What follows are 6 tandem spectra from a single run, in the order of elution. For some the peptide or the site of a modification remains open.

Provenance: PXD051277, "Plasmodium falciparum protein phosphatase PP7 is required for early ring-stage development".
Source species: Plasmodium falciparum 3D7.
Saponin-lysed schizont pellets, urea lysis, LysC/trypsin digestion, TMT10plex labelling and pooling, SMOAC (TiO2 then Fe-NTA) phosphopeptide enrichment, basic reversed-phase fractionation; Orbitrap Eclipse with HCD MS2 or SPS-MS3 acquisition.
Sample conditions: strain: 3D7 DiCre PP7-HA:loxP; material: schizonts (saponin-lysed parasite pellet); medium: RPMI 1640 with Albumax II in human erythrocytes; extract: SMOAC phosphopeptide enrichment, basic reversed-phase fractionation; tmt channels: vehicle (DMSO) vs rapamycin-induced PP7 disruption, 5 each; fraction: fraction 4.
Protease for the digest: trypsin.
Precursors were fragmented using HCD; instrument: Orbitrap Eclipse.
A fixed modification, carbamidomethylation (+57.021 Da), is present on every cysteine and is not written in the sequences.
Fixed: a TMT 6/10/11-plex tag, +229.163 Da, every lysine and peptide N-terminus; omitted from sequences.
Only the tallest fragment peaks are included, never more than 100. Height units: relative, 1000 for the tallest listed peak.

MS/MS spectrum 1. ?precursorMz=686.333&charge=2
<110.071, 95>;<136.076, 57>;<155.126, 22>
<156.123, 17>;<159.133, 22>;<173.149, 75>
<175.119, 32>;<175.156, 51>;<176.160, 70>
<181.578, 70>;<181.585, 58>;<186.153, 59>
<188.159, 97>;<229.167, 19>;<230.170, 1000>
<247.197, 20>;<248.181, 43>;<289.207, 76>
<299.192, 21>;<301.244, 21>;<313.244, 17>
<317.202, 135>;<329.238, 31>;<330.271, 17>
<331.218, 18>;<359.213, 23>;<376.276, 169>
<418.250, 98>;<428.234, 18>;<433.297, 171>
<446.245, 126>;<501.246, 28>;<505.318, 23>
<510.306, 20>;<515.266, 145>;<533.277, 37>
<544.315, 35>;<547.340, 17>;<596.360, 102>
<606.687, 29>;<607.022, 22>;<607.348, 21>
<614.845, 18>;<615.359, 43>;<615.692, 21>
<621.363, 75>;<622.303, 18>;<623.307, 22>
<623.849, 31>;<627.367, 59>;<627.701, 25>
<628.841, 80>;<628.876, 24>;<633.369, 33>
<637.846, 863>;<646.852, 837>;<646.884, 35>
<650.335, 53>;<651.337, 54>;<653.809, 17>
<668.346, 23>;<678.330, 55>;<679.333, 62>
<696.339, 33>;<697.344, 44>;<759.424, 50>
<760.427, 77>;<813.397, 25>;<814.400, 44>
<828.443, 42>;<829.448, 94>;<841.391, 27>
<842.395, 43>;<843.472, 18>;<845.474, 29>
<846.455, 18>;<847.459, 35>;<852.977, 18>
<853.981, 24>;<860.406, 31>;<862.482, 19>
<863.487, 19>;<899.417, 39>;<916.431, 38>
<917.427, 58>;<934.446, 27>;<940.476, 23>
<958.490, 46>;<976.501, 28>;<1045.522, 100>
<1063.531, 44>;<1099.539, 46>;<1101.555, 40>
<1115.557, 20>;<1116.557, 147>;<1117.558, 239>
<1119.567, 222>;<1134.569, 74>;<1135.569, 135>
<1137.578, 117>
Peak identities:
| m/z | ion |
|---|---|
| 230.170 | cleaved tag |
| 433.297 | y2 |
| 376.276 | y1 |
| 515.266 | b3-H3PO4 |
| 317.202 | b1 |
| 446.245 | b2 |
| 596.360 | y3 |
| 418.250 | a2 |
| 289.207 | a1 |
| 136.076 | imm(Y) |
| 678.330 | b4-H3PO4 |
| 759.424 | y4 |
| 828.443 | y5-H3PO4 |
| 841.391 | b5-H3PO4 |
| 428.234 | b2-H2O |
Top hit: SES[+79.9663]YYGK (near certain)
Theoretical neutral mass: 1370.6525 Da
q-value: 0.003
Precursor neutral mass: 1370.651 Da

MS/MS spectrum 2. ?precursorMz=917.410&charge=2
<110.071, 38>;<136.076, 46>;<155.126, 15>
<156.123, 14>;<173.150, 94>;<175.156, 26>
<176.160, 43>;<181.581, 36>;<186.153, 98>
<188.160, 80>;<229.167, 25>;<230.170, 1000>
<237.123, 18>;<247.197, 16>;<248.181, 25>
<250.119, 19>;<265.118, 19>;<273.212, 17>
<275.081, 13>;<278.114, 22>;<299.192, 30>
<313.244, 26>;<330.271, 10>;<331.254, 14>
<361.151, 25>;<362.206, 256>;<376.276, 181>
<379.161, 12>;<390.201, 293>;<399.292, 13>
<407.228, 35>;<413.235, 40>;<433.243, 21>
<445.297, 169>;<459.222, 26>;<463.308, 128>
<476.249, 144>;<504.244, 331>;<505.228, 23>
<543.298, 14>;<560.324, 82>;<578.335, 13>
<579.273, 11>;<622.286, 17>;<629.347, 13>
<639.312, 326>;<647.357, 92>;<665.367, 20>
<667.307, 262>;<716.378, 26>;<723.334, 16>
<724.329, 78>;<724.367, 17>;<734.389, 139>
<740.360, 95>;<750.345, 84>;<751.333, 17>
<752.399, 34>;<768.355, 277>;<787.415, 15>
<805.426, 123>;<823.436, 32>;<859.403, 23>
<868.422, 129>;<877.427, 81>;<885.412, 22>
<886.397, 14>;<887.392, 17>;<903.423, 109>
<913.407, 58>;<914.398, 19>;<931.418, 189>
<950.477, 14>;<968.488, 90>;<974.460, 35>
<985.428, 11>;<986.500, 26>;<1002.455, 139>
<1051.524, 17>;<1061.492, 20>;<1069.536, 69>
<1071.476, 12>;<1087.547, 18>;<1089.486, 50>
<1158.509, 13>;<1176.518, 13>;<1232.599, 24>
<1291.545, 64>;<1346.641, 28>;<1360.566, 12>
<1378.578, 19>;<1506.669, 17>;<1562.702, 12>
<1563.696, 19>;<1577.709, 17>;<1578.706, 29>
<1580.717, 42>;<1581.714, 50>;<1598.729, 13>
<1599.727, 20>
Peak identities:
| m/z | ion |
|---|---|
| 230.170 | cleaved tag |
| 504.244 | b2 |
| 639.312 | a3 |
| 390.201 | b1 |
| 768.355 | b4 |
| 667.307 | b3 |
| 362.206 | a1 |
| 931.418 | b5 |
| 376.276 | y1 |
| 445.297 | y2-H3PO4 |
| 476.249 | a2 |
| 1002.455 | b6 |
| 734.389 | y5-H3PO4 |
| 868.422 | prec-H3PO4 2+ |
| 805.426 | y6-H3PO4 |
| 903.423 | a5 |
| 740.360 | a4 |
| 647.357 | y4-H3PO4 |
| 968.488 | y7-H3PO4 |
| 750.345 | b4-H2O |
| 560.324 | y3-H3PO4 |
| 1069.536 | y8-H3PO4 |
| 1291.545 | b9 |
| 913.407 | b5-H2O |
| 1089.486 | b7 |
| 136.076 | imm(Y) |
| 974.460 | a6 |
| 1346.641 | y10-H3PO4 |
| 361.151 | internal-NYT-H2O |
| 1232.599 | y9-H3PO4 |
| 278.114 | internal-NY |
| 1061.492 | a7 |
| 250.119 | internal-NY-CO |
| 914.398 | b5-NH3 |
| 265.118 | internal-YT |
| 237.123 | internal-YT-CO |
| 751.333 | b4-NH3 |
| 1158.509 | b8-H2O |
| 1176.518 | b8 |
| 1071.476 | b7-H2O |
| 1360.566 | b10-H3PO4 |
| 379.161 | internal-NYT |
| 985.428 | b6-NH3 |
Top hit: CNYTYASSDS[+79.9663]K (toss-up); or CNYTYASS[+79.9663]DSK (long shot); or CNYTYAS[+79.9663]SDSK (long shot)
Localization is not certain.
Precursor neutral mass: 1832.805 Da

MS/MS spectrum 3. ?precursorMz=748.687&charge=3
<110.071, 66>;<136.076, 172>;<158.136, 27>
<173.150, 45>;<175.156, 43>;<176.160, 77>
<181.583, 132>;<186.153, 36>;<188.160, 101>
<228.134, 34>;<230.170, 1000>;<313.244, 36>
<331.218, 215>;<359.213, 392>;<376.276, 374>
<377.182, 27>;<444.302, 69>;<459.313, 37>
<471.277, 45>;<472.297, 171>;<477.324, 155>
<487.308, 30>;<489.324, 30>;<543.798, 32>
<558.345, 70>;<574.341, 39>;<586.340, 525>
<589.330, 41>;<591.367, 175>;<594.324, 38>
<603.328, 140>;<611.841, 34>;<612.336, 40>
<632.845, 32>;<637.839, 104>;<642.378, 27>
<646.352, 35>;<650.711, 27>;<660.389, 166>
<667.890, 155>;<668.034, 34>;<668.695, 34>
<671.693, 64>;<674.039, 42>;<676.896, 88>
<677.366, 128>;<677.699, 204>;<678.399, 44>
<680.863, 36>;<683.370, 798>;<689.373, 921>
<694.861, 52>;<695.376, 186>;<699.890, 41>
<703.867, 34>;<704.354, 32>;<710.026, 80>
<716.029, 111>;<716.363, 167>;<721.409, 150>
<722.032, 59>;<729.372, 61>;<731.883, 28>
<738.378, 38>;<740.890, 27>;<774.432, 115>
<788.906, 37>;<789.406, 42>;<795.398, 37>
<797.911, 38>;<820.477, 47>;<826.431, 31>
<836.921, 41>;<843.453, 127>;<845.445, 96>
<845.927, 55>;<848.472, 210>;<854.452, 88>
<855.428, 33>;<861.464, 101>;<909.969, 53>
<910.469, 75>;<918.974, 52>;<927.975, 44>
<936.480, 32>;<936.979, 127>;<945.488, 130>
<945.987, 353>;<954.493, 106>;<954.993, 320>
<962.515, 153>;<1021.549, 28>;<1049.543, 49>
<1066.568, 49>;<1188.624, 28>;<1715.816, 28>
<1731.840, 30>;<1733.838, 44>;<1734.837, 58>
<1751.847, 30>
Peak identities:
| m/z | ion |
|---|---|
| 230.170 | cleaved tag |
| 586.340 | b3 |
| 359.213 | b1 |
| 376.276 | y1 |
| 331.218 | a1 |
| 848.472 | b5 |
| 591.367 | y3 |
| 136.076 | imm(Y) |
| 472.297 | b2 |
| 716.363 | prec-H3PO4 3+ iso1 |
| 660.389 | y4-H3PO4 |
| 477.324 | y2 |
| 962.515 | b6 |
| 603.328 | b8 2+ |
| 945.488 | b6-NH3 |
| 774.432 | y5-H3PO4 |
| 716.029 | prec-H3PO4 3+ |
| 637.839 | b9-H3PO4 2+ |
| 558.345 | a3 |
| 444.302 | a2 |
| 694.861 | b10-H3PO4 2+ |
| 1049.543 | b7 |
| 820.477 | a5 |
| 574.341 | y3-NH3 |
| 594.324 | b8-H2O 2+ |
| 459.313 | y2-H2O |
| 1188.624 | b8-NH3 |
| 1021.549 | a7 |
| 377.182 | internal-NYV |
Top hit: ELNYVNSRS[+79.9663]NS[+79.9663]NTK (likely); or ELNYVNS[+79.9663]RSNS[+79.9663]NTK (long shot)
Localization is not certain.
Precursor neutral mass: 2243.039 Da

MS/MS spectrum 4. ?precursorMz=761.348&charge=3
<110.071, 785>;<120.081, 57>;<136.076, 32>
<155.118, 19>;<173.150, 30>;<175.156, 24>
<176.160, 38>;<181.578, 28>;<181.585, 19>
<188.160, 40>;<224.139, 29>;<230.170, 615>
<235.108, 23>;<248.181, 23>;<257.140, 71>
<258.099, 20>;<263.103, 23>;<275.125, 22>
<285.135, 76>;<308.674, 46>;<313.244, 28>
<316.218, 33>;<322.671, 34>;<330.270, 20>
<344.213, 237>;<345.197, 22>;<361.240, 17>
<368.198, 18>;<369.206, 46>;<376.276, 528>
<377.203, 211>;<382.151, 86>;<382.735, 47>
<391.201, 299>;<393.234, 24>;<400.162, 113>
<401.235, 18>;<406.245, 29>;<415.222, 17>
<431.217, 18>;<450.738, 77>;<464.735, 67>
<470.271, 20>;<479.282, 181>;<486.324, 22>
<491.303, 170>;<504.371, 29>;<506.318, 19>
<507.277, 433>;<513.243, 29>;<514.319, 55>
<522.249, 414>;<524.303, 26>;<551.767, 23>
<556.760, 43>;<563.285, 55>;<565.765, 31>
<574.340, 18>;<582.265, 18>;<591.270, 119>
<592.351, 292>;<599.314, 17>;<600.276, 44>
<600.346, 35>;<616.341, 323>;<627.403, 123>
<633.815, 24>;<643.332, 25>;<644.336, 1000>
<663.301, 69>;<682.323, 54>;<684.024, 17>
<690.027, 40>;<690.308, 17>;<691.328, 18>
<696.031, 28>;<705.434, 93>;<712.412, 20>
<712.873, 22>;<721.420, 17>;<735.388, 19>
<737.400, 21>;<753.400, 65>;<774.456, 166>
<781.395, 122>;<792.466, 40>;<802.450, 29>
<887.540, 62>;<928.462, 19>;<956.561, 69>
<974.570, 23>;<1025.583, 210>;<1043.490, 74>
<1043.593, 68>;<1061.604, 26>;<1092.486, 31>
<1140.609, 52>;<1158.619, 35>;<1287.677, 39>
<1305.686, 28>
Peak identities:
| m/z | ion |
|---|---|
| 644.336 | b3 |
| 110.071 | imm(H) |
| 230.170 | cleaved tag |
| 376.276 | y1 |
| 507.277 | b2 |
| 522.249 | b6 2+ |
| 616.341 | a3 |
| 391.201 | b4 2+ |
| 592.351 | y3 |
| 344.213 | b1 |
| 479.282 | a2 |
| 491.303 | y2 |
| 774.456 | y5-H3PO4 |
| 781.395 | b4 |
| 400.162 | internal-HFD |
| 705.434 | y4 |
| 285.135 | internal-HF |
| 1043.490 | b6 |
| 257.140 | internal-HF-CO |
| 464.735 | b5 2+ |
| 753.400 | a4 |
| 887.540 | y6-H3PO4 |
| 120.081 | imm(F) |
| 600.276 | b8-H3PO4 2+ |
| 556.760 | b7-H3PO4 2+ |
| 322.671 | b3 2+ |
| 316.218 | a1 |
| 136.076 | imm(Y) |
| 513.243 | b6-H2O 2+ |
| 263.103 | internal-FD |
| 974.570 | y7-H3PO4 |
| 235.108 | internal-FD-CO |
| 275.125 | internal-HH |
| 928.462 | b5 |
| 574.340 | y3-H2O |
Top hit: NYHHFDS[+79.9663]SLS[+79.9663]LTDK (very likely); or NYHHFDSS[+79.9663]LS[+79.9663]LTDK (long shot)
Localization is not certain.
Theoretical neutral mass: 2281.0223 Da
Precursor neutral mass: 2281.022 Da

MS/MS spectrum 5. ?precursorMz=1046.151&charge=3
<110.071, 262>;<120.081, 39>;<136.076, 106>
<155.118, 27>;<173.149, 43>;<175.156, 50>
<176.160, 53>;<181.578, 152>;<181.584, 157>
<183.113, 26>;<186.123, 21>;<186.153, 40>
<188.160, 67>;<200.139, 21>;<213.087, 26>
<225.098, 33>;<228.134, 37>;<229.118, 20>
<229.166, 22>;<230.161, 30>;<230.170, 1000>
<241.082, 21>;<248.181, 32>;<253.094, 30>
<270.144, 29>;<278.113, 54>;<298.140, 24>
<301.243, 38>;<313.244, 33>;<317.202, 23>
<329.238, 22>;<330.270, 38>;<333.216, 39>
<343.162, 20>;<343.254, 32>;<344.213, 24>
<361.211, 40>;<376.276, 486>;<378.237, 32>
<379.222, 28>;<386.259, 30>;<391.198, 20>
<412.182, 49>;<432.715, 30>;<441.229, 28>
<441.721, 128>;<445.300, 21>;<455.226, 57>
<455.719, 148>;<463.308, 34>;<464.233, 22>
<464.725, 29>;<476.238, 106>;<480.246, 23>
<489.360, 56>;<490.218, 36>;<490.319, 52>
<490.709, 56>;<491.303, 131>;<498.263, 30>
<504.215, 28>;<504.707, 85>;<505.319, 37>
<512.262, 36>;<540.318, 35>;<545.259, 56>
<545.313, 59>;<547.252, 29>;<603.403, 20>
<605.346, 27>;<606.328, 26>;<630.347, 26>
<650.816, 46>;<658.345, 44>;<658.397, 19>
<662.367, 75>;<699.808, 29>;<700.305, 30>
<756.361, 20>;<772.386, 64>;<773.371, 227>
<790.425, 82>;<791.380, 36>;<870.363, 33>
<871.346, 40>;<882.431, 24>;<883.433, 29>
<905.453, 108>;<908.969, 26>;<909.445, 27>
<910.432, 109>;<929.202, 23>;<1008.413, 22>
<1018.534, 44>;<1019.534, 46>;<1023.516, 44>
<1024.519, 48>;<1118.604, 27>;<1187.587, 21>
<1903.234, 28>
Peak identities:
| m/z | ion |
|---|---|
| 230.170 | cleaved tag |
| 376.276 | y1 |
| 110.071 | imm(H) |
| 491.303 | y2 |
| 905.453 | y6 |
| 136.076 | imm(Y) |
| 790.425 | y5 |
| 662.367 | y4 |
| 772.386 | b5-H3PO4 |
| 455.226 | b6-H3PO4 2+ |
| 1019.534 | y7 iso1 |
| 1018.534 | y7 |
| 361.211 | b1 |
| 333.216 | a1 |
| 870.363 | b5 |
| 504.215 | b6 2+ |
| 909.445 | b6-H3PO4 |
| 605.346 | y3 |
| 343.162 | internal-NID |
Top hit: MNS[+79.9663]IDHIY[+79.9663]NIDSLNVIDQGNDK (toss-up); or MNS[+79.9663]IDHIYNIDS[+79.9663]LNVIDQGNDK (toss-up)
Localization is not certain.
Precursor neutral mass: 3135.431 Da

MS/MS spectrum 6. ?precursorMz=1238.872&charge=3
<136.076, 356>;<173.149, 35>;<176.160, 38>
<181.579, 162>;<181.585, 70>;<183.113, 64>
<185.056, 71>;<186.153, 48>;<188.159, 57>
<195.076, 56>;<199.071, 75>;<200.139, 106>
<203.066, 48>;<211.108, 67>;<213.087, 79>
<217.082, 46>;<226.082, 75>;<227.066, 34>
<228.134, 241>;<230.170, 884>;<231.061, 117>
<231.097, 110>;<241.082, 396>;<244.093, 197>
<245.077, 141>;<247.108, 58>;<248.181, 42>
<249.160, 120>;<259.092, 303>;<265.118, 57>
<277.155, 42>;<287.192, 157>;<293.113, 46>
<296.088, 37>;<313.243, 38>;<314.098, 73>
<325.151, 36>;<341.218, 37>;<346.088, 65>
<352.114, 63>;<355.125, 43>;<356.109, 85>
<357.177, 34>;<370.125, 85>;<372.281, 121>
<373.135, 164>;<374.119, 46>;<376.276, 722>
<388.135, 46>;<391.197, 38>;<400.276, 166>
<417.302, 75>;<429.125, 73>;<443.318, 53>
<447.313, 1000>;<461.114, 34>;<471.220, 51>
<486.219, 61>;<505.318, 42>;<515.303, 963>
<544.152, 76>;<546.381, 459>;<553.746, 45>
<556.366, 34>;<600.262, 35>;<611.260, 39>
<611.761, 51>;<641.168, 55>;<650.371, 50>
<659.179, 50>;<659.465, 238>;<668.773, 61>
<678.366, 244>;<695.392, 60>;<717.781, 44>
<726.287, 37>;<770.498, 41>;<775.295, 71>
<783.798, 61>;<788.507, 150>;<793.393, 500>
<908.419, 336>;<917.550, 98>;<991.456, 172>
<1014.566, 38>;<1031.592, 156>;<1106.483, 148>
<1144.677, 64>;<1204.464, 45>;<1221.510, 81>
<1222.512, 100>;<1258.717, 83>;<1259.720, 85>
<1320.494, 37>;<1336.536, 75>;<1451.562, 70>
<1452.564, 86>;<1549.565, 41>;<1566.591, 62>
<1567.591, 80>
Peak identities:
| m/z | ion |
|---|---|
| 447.313 | y2 |
| 515.303 | b3 |
| 230.170 | cleaved tag |
| 376.276 | y1 |
| 793.393 | b5 |
| 546.381 | y3 |
| 241.082 | internal-EE-H2O |
| 136.076 | imm(Y) |
| 908.419 | b6 |
| 259.092 | internal-EE |
| 678.366 | b4 |
| 228.134 | internal-IN |
| 659.465 | y4 |
| 244.093 | internal-NE |
| 991.456 | b7-H3PO4 |
| 400.276 | b2 |
| 373.135 | internal-NEE |
| 287.192 | b1 |
| 1031.592 | y7 |
| 788.507 | y5 |
| 1106.483 | b8-H3PO4 |
| 245.077 | internal-DE |
| 372.281 | a2 |
| 249.160 | internal-YI-CO |
| 231.061 | internal-DD |
| 231.097 | internal-EE-CO |
| 200.139 | internal-IN-CO |
| 1222.512 | b9-H3PO4 iso1 |
| 917.550 | y6 |
| 1452.564 | b11-H3PO4 iso1 |
| 1259.720 | y9 iso1 |
| 370.125 | internal-EEE-H2O |
| 356.109 | internal-DEE-H2O |
| 1258.717 | y9 |
| 1221.510 | b9-H3PO4 |
| 1567.591 | b12-H3PO4 iso1 |
| 226.082 | internal-NE-H2O |
| 1336.536 | b10-H3PO4 |
| 1451.562 | b11-H3PO4 |
| 346.088 | internal-DDD |
| 1144.677 | y8 |
| 1566.591 | b12-H3PO4 |
| 486.219 | internal-LNEE |
| 265.118 | internal-EY-CO |
| 471.220 | internal-NLNE |
| 650.371 | a4 |
| 203.066 | internal-DD-CO |
| 217.082 | internal-DE-CO |
| 388.135 | internal-EEE |
| 374.119 | internal-DEE |
| 293.113 | internal-EY |
| 1204.464 | b8 |
| 355.125 | internal-NEE-H2O |
| 277.155 | internal-YI |
| 770.498 | y5-H2O |
| 391.197 | internal-YIN |
| 1014.566 | y7-NH3 |
| 341.218 | internal-INL |
| 227.066 | internal-DE-H2O |
| 357.177 | internal-LNE |
| 461.114 | internal-DDDD |
Top hit: GLDYDDT[+79.9663]DDDDDEEEEYINLNEELVAK (near certain)
Theoretical neutral mass: 3713.5923 Da
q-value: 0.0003
Precursor neutral mass: 3713.594 Da